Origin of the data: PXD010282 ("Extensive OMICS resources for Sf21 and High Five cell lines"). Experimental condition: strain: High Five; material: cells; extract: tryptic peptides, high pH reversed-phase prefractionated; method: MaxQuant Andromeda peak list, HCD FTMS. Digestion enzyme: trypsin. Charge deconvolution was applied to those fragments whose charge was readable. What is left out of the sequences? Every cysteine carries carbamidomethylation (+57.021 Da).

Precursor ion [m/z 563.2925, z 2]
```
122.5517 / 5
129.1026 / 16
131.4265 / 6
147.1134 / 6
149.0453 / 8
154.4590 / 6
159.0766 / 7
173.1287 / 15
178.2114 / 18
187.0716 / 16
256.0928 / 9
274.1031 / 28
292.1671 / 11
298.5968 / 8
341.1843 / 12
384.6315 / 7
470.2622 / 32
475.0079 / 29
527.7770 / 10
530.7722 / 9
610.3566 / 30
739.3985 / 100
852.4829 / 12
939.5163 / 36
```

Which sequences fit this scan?
  ADSIEATYKK (prob. 0.99)

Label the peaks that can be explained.
129.1026 y1-H2O, 147.1134 y1, 159.0766 a2, 187.0716 b2, 256.0928 b3-H2O, 274.1031 b3, 292.1671 internal-YK, 470.2622 y8^2+, 527.7770 y9^2+, 610.3566 y5, 739.3985 y6, 852.4829 y7, 939.5163 y8

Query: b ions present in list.
b2 and b3.